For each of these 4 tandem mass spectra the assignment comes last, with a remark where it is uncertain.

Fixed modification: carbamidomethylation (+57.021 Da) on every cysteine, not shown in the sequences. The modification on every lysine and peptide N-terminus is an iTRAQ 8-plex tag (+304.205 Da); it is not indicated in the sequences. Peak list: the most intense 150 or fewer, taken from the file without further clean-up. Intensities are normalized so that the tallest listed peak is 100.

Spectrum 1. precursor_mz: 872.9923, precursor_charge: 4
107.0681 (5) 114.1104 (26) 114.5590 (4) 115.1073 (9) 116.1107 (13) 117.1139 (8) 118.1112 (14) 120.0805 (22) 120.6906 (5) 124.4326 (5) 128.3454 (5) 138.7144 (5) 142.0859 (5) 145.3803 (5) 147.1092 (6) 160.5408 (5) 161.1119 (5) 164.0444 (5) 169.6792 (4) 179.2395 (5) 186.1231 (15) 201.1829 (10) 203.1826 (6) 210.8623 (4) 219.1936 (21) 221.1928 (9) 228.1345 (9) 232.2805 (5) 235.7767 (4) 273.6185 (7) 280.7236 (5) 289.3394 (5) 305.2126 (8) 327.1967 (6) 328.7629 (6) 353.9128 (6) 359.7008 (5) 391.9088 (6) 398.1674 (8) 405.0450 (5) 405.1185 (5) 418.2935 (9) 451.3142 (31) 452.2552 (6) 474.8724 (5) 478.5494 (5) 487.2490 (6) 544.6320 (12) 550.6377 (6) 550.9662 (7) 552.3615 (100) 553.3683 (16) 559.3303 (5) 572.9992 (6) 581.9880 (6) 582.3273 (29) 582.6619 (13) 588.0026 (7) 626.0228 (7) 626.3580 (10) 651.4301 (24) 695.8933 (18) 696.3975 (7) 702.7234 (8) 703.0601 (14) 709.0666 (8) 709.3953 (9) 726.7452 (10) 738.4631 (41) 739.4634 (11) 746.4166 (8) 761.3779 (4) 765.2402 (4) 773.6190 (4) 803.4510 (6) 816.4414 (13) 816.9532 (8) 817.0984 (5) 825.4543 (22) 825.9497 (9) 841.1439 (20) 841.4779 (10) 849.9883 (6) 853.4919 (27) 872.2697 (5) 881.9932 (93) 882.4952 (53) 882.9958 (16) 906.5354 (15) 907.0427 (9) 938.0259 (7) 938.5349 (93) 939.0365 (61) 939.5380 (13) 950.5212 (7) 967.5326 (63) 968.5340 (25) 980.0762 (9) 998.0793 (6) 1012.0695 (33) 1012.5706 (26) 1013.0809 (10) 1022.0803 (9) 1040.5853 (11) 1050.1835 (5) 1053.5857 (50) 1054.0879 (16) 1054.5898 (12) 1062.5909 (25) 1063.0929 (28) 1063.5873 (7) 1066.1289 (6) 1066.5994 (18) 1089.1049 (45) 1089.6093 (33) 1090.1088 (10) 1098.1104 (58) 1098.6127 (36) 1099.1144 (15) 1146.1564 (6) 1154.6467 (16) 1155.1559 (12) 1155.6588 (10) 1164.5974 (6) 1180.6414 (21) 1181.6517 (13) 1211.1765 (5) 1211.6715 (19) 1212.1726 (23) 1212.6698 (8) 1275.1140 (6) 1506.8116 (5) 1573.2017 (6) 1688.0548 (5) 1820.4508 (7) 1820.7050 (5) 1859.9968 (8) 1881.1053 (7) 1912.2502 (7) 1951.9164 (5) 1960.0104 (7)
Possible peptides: {"LYTM(+15.99)EKTGTLLFTAINVNDSVTK via the M+1 peak": "99%"}
Modified residues: oxidation on M4
Elemental formula: C135[13C]21H259N36[15N]3O47S
Calculated mass: 3486.9412 Da
Observed mass: 3487.940 Da (M+1 peak)
Marked peaks: 552.3615 [y2], 938.5349 [b11 2+], 881.9932 [b10 2+], 967.5326 [y6], 939.0365 [b11 2+ 13C], 1098.1104 [b14 2+], 882.4952 [b10 2+ 13C], 1053.5857 [b13-H2O 2+], 1089.1049 [b14-H2O 2+], 738.4631 [y4], 1098.6127 [b14 2+ 13C], 1012.0695 [b12 2+], 1089.6093 [b14-H2O 2+ 13C], 451.3142 [y1], 1063.0929 [b13 2+ 13C], 853.4919 [y5], 1012.5706 [b12 2+ 13C], 114.1104 [reporter ion], 1062.5909 [b13 2+], 968.5340 [y6 13C], 651.4301 [y3], 1212.1726 [b16 2+ 13C], 825.4543 [b9 2+], 1180.6414 [y8], 1211.6715 [b16 2+], 1066.5994 [y7], 695.8933 [b6 2+], 1054.0879 [b13-H2O 2+ 13C], 553.3683 [y2 13C], 1154.6467 [b15 2+], 882.9958 [b10 2+ 13C2], 1099.1144 [b14 2+ 13C2], 118.1112 [reporter ion], 1181.6517 [y8 13C], 939.5380 [b11 2+ 13C2], 116.1107 [reporter ion], 816.4414 [b9-H2O 2+], 1155.1559 [b15 2+ 13C], 1054.5898 [b13-H2O 2+ 13C2], 739.4634 [y4 13C], 1040.5853 [y17-H2O 2+], 1090.1088 [b14-H2O 2+ 13C2], 1155.6588 [b15 2+ 13C2], 1013.0809 [b12 2+ 13C2], 825.9497 [b9 2+ 13C], 115.1073 [reporter ion], 228.1345 [internal IN], 418.2935 [b1], 305.2126 [intact tag], 117.1139 [reporter ion], 816.9532 [b9-H2O 2+ 13C], 1212.6698 [b16 2+ 13C2], 746.4166 [b7 2+], 1063.5873 [b13 2+ 13C2], 696.3975 [b6 2+ 13C], 327.1967 [internal INV]

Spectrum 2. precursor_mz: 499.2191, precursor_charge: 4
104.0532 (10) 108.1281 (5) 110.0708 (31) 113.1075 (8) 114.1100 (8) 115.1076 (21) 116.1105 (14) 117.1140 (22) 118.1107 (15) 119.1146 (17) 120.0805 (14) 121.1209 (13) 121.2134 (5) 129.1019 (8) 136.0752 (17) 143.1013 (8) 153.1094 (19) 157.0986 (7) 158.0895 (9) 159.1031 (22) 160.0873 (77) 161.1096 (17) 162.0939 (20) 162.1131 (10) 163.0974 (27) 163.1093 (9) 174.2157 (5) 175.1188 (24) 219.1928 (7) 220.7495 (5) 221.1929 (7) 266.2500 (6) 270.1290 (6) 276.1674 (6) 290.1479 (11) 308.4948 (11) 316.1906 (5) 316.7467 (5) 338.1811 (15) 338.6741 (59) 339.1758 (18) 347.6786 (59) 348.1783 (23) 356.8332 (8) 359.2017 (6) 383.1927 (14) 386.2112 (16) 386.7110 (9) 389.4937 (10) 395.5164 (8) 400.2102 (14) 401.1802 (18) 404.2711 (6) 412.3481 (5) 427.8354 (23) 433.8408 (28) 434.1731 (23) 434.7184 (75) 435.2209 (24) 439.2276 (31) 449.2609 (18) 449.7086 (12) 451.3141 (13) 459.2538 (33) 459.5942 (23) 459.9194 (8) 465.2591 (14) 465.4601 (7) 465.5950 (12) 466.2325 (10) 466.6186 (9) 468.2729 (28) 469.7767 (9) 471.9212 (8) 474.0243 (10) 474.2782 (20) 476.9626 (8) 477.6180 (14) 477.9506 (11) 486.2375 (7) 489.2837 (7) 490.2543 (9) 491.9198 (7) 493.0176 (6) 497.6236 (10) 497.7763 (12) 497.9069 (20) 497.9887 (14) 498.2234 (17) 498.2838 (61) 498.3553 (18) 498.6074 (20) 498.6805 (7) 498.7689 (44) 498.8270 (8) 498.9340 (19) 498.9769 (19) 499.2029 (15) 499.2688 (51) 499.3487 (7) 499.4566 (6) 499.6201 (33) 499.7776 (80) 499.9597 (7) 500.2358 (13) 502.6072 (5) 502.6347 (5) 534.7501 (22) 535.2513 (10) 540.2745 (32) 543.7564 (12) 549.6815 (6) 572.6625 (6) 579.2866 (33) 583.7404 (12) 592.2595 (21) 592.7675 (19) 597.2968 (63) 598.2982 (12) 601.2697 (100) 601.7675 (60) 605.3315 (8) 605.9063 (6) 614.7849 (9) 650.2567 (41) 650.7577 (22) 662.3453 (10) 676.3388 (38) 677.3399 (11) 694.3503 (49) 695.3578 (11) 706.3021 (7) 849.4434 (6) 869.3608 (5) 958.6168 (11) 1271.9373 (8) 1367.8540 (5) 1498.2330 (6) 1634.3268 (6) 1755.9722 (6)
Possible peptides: not identified
Observed mass: 1992.847 Da

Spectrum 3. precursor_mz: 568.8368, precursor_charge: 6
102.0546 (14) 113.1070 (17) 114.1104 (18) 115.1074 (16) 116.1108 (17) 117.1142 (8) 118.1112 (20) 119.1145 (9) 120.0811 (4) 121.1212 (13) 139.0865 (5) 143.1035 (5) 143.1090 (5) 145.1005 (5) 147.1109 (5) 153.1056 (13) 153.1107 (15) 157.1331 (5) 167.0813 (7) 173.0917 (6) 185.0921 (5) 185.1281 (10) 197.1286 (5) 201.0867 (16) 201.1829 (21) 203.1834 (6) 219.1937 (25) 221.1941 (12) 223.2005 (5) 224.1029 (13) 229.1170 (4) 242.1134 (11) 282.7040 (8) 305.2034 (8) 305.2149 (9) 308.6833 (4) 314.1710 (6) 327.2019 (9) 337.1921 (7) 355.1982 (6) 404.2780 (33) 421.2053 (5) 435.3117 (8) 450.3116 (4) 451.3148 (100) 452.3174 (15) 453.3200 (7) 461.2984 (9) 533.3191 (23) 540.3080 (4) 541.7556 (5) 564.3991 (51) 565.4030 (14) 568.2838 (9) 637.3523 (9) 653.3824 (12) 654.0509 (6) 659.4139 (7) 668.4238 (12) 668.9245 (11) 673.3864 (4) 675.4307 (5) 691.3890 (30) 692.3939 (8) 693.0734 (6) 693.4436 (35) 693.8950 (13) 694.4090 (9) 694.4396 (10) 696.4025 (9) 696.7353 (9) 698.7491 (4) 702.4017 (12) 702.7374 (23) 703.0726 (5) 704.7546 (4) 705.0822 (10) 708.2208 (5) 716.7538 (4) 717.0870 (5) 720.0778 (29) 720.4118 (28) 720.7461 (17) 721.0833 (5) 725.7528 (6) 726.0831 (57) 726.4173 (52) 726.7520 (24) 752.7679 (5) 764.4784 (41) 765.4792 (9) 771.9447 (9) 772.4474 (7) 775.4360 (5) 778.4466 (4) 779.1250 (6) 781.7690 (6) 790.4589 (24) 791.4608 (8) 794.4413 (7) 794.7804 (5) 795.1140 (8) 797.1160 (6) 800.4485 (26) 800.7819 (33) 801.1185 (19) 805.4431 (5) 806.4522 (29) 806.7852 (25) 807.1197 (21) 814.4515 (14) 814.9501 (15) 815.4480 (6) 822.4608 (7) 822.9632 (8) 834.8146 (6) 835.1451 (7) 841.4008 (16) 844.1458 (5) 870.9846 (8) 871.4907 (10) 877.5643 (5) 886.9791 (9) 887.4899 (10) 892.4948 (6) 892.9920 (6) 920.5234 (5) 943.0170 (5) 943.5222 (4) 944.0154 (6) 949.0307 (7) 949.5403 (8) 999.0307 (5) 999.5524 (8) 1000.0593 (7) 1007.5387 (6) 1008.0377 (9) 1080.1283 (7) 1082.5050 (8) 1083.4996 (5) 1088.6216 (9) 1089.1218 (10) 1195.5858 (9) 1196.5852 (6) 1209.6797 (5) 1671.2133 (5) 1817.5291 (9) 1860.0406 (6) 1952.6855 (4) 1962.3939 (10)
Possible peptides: {"VETGVIKPGIHAM(+15.99)FAPSGIIAEIK via the M+1 peak": "80%", "VETGVIKP(+15.99)GIHAMFAPSGIIAEIK via the M+1 peak": "15%"}
Too few site-determining ions to place the modification firmly.
Observed mass: 3406.977 Da (M+1 peak)
Marked peaks for the leading candidate: 451.3148 [y1], 726.0831 [b15 3+], 726.4173 [b15 3+ 13C], 564.3991 [y2], 764.4784 [y4], 693.4436 [y3], 404.2780 [b1], 691.3890 [b4], 806.4522 [b18 3+], 806.7852 [b18 3+ 13C], 790.4589 [b5], 726.7520 [b15 3+ 13C2], 533.3191 [b2], 702.7374 [b14 3+ 13C], 807.1197 [b18 3+ 13C2], 118.1112 [reporter ion], 114.1104 [reporter ion], 113.1070 [reporter ion], 116.1108 [reporter ion], 115.1074 [reporter ion], 201.0867 [internal AE], 452.3174 [y1 13C], 102.0546 [Imm-E], 565.4030 [y2 13C], 121.1212 [reporter ion], 224.1029 [internal PSG-H2O], 702.4017 [b14 3+], 668.4238 [b7 2+], 653.3824 [b13 3+], 668.9245 [b7 2+ 13C], 242.1134 [internal PSG], 1089.1218 [b15 2+ 13C], 185.1281 [internal IA], 694.4396 [y3 13C], 765.4792 [y4 13C], 1088.6216 [b15 2+], 305.2149 [intact tag], 119.1145 [reporter ion], 117.1142 [reporter ion], 282.7040 [y2 2+], 791.4608 [b5 13C], 692.3939 [b4 13C], 453.3200 [y1 13C2], 167.0813 [internal PS-H2O], 659.4139 [b7-H2O 2+], 355.1982 [internal PSGI], 314.1710 [internal IAE], 173.0917 [internal AE-CO], 703.0726 [b14 3+ 13C2], 675.4307 [y3-H2O], 157.1331 [internal IA-CO], 844.1458 [b19 3+], 185.0921 [internal PS], 877.5643 [y5], 673.3864 [b4-H2O]

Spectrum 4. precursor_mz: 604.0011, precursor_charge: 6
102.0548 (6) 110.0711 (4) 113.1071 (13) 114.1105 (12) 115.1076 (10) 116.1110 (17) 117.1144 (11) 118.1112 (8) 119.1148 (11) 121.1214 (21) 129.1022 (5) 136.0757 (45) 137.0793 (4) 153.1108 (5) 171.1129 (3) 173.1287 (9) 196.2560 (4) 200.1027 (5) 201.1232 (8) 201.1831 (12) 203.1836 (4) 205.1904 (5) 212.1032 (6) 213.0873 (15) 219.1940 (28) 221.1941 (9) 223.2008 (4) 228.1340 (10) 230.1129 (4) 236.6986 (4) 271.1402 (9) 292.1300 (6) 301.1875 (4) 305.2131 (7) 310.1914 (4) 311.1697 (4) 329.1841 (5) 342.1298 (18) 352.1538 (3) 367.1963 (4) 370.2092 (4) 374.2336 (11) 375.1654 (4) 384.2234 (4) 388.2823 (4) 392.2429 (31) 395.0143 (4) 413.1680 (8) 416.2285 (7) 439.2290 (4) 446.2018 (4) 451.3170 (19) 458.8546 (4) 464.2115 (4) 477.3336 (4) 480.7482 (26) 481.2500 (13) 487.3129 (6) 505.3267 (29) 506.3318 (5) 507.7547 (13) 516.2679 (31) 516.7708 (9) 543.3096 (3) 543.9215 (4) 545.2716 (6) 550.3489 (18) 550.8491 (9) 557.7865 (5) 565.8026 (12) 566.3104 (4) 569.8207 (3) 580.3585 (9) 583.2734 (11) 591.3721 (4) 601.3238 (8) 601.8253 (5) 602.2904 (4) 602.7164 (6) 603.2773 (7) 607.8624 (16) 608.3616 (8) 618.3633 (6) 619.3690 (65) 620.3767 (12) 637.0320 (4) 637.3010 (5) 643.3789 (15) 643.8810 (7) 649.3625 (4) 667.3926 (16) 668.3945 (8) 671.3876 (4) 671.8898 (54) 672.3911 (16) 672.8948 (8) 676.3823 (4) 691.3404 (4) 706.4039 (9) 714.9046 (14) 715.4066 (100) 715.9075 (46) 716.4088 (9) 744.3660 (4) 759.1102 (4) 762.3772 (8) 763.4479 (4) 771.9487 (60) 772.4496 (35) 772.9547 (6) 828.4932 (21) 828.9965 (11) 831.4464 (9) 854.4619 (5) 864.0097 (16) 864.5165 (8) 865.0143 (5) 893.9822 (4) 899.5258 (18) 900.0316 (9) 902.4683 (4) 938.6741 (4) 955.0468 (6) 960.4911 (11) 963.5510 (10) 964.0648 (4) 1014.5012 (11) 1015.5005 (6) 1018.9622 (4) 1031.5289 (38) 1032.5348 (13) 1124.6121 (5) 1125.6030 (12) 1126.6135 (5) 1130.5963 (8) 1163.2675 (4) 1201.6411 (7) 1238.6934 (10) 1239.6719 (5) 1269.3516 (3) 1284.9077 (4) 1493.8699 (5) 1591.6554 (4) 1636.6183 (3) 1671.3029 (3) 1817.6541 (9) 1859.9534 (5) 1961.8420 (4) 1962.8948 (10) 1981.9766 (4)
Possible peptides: {"SINPDEAVAYGATVQAAILSGADKSEK via the M+1 peak": "95%"}
Modified residues: only the fixed ones
Elemental formula: C137[13C]21H261N40[15N]3O52
Calculated mass: 3616.9716 Da
Observed mass: 3617.963 Da (M+1 peak)
Marked peaks: 715.4066 [y8 2+], 619.3690 [b3], 771.9487 [y9 2+], 671.8898 [y7 2+], 715.9075 [y8 2+ 13C], 136.0757 [Imm-Y], 1031.5289 [b7], 772.4496 [y9 2+ 13C], 392.2429 [b1], 505.3267 [b2], 828.4932 [y10 2+], 121.1214 [reporter ion], 451.3170 [y1], 342.1298 [internal PDE], 550.3489 [y4 2+], 899.5258 [y12 2+], 116.1110 [reporter ion], 607.8624 [y5 2+], 667.3926 [y3], 864.0097 [y11 2+], 672.3911 [y7 2+ 13C], 643.3789 [y6 2+], 213.0873 [internal PD], 1032.5348 [b7 13C], 113.1071 [reporter ion], 114.1105 [reporter ion], 620.3767 [b3 13C], 119.1148 [reporter ion], 960.4911 [b6], 117.1144 [reporter ion], 1014.5012 [b7-NH3], 583.2734 [internal PDEAVA], 828.9965 [y10 2+ 13C], 115.1076 [reporter ion], 228.1340 [internal IN], 963.5510 [y13 2+], 271.1402 [internal QAA], 173.1287 [internal TV-CO], 716.4088 [y8 2+ 13C2], 831.4464 [b5], 900.0316 [y12 2+ 13C], 580.3585 [y2], 550.8491 [y4 2+ 13C], 706.4039 [y8-H2O 2+], 1130.5963 [b8], 672.8948 [y7 2+ 13C2], 668.3945 [y3 13C], 864.5165 [y11 2+ 13C], 201.1232 [internal TV], 608.3616 [y5 2+ 13C], 413.1680 [internal PDEA], 118.1112 [reporter ion], 643.8810 [y6 2+ 13C], 1201.6411 [b9], 305.2131 [intact tag], 487.3129 [b2-H2O], 102.0548 [Imm-E], 955.0468 [y13-NH3 2+], 772.9547 [y9 2+ 13C2], 1015.5005 [b7-NH3 13C], 212.1032 [internal NP], 292.1300 [internal AYG], 329.1841 [internal TVQ], 865.0143 [y11 2+ 13C2], 506.3318 [b2 13C], 200.1027 [internal QA], 964.0648 [y13 2+ 13C], 311.1697 [internal TVQ-H2O], 137.0793 [Imm-Y 13C], 477.3336 [a2], 230.1129 [internal GAT], 384.2234 [internal QAAI], 676.3823 [internal GADK], 370.2092 [internal VQAA], 591.3721 [a3], 171.1129 [internal AV]

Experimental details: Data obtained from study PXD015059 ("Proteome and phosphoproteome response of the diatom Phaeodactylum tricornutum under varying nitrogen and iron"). Species of origin: Phaeodactylum tricornutum. The measurements were made on LTQ Orbitrap Velos.